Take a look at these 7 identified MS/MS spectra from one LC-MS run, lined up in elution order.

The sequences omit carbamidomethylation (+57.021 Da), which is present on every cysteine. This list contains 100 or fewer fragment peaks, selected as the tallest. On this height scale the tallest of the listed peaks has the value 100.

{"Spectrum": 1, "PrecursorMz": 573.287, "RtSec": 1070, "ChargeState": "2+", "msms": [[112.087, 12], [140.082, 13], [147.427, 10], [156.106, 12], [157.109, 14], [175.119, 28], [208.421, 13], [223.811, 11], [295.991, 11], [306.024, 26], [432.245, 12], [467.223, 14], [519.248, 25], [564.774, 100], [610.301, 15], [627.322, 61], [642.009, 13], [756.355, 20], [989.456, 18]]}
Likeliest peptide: RQVQDESQR
Probability: 0.99
Formula: C44H76N18O18
Explained intensity: 65%
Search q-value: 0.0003
Protein: Plectin (PLEC, Q15149)
Precursor neutral mass: 1144.559 Da
Stretches of unproven order: Q2-D5, S7-Q8
Peak identities: [(175.12, "y1"), (519.25, "y4"), (989.46, "y8"), (627.32, "b5"), (756.36, "b6"), (157.11, "y1-H2O"), (564.77, "p-NH3^2"), (112.09, "Imm-R-NH3")]

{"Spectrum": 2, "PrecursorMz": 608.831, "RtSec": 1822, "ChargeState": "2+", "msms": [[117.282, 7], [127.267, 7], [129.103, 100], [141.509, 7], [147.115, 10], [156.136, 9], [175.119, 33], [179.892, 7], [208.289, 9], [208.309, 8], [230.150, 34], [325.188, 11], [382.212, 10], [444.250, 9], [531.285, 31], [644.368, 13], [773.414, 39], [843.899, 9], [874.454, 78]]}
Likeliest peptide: (ac)-ATKTELSPTAR
Probability: 0.99
Formula: C51H89N15O19
Explained intensity: 57%
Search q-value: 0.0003
Protein: Sodium-dependent phosphate transport protein 4 (SLC17A3, O00476)
Precursor neutral mass: 1215.647 Da
Stretches of unproven order: A1-K3, P8-A10
Peak identities: [(175.12, "y1"), (531.29, "y5"), (644.37, "y6"), (874.45, "y8"), (444.25, "b4"), (773.41, "b7"), (325.19, "b3-H2O"), (230.15, "int. TK")]

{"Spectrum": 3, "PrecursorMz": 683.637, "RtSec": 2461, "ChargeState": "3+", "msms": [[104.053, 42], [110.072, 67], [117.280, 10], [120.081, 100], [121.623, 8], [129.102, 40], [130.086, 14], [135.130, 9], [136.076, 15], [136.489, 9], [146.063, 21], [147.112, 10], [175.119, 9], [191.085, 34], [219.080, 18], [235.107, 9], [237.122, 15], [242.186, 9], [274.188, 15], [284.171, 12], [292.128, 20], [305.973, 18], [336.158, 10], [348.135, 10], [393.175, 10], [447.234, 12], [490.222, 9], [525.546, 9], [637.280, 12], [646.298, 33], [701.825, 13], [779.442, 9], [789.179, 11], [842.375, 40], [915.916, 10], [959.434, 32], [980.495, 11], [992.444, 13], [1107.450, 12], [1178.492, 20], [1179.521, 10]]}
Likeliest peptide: MSFTYQIADCNRDYHK
Probability: 0.99
Formula: C88H129N25O28S2
Explained intensity: 76%
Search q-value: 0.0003
Protein: Cubilin (CUBN, O60494)
Precursor neutral mass: 2047.889 Da
Stretches of unproven order: T4-Q6, C10-D13
Peak identities: [(147.11, "y1"), (284.17, "y2"), (447.23, "y3"), (992.44, "y7"), (1107.45, "y8"), (1178.49, "y9"), (646.30, "y10^2"), (842.38, "y13^2"), (915.92, "y14^2"), (959.43, "y15^2"), (219.08, "b2"), (129.10, "y1-H2O"), (130.09, "y1-NH3"), (637.28, "y10-H2O^2"), (701.83, "y11-NH3^2"), (348.14, "b3-H2O"), (191.09, "a2"), (235.11, "int. SF"), (292.13, "int. YQ"), (393.18, "int. TYQ"), (104.05, "Imm-M"), (110.07, "Imm-H"), (120.08, "Imm-F"), (136.08, "Imm-Y")]

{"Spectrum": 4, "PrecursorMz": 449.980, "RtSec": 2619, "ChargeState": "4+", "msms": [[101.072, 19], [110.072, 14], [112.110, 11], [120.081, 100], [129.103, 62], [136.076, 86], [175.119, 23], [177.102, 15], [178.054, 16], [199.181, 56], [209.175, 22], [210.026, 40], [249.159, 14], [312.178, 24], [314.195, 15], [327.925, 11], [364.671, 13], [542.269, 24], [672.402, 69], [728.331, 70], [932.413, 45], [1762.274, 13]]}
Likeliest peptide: LPSKYLYGFGETEHR
Probability: 0.90
Formula: C83H121N21O24
Explained intensity: 52%
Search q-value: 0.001
Protein: Maltase-glucoamylase (MGAM, O43451)
Precursor neutral mass: 1795.891 Da
Stretches of unproven order: L1-Y7, G8-F9, G10-E11, T12-E13
Peak identities: [(175.12, "y1"), (312.18, "y2"), (542.27, "y4"), (728.33, "y6"), (364.67, "y6^2"), (932.41, "y8"), (110.07, "Imm-H"), (120.08, "Imm-F"), (136.08, "Imm-Y")]

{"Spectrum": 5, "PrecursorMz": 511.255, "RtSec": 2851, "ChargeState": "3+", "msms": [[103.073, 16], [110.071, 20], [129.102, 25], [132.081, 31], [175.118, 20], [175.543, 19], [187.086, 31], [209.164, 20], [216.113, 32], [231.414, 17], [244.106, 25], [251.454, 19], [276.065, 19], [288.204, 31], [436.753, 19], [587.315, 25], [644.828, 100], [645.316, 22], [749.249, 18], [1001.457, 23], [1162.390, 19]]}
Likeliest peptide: GWDSVDREVAEIR
Probability: 0.90
Formula: C65H102N20O23
Explained intensity: 46%
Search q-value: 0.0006
Protein: Solute carrier family 2, facilitated glucose transporter member 5 (SLC2A5, P22732)
Precursor neutral mass: 1530.743 Da
Stretches of unproven order: G1-W2, S4-D6, R7-E11
Peak identities: [(175.12, "y1"), (288.20, "y2"), (436.75, "y7^2"), (587.32, "y10^2"), (644.83, "y11^2"), (244.11, "b2"), (216.11, "a2")]

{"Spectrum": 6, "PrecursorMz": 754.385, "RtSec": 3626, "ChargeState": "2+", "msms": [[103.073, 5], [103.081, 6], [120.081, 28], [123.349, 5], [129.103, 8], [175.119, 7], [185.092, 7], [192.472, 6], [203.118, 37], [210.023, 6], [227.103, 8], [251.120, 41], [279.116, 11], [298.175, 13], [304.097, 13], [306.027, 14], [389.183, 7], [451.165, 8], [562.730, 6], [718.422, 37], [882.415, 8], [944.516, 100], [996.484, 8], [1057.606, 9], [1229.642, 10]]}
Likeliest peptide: FMGDLPEPVLYAR
Probability: 0.90
Formula: C70H106N16O19S
Explained intensity: 67%
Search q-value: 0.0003
Protein: Unconventional myosin-VIIb (MYO7B, Q6PIF6)
Precursor neutral mass: 1506.755 Da
Stretches of unproven order: F1-M2, G3-D4, P6-E7, P8-A12
Peak identities: [(175.12, "y1"), (718.42, "y6"), (944.52, "y8"), (1057.61, "y9"), (1229.64, "y11"), (279.12, "b2"), (451.17, "b4"), (251.12, "a2"), (227.10, "int. PE"), (304.10, "int. MGD"), (120.08, "Imm-F")]

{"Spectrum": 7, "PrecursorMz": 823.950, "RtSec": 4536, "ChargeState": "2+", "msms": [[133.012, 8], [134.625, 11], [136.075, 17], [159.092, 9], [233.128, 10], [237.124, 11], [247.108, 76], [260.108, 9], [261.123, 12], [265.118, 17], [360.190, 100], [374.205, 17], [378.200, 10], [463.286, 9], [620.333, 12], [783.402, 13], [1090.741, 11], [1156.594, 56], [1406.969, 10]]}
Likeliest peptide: YTLLPYLYTLMQK
Probability: 0.90
Formula: C80H123N15O20S
Explained intensity: 84%
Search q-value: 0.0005
Protein: Maltase-glucoamylase (MGAM, O43451)
Precursor neutral mass: 1645.885 Da
Stretches of unproven order: Y1-T2, P5-L7, T9-K13
Peak identities: [(620.33, "y5"), (783.40, "y6"), (1156.59, "y9"), (265.12, "b2"), (378.20, "b3"), (247.11, "b2-H2O"), (360.19, "b3-H2O"), (237.12, "a2"), (233.13, "int. PY-CO"), (261.12, "int. PY"), (374.21, "int. LPY"), (136.08, "Imm-Y")]

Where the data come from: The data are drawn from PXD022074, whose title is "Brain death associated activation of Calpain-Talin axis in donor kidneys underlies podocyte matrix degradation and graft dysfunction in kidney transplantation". The sample was obtained from Homo sapiens. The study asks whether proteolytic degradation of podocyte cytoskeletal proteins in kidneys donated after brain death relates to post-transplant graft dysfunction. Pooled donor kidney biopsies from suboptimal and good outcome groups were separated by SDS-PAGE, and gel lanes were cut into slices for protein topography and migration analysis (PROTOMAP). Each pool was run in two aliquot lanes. Biopsies homogenised in RIPA with inhibitors; pools of five per outcome separated by SDS-PAGE, lanes cut into horizontal slices, in-gel reduction, alkylation and trypsin digestion; nano-UHPLC-MS/MS on Q Exactive HF, label-free. The sample: run type: fraction series; material: kidney cortex biopsy, pooled; fraction: gel slice 03. The peptides result from digestion with trypsin. Instrument = Q Exactive HF.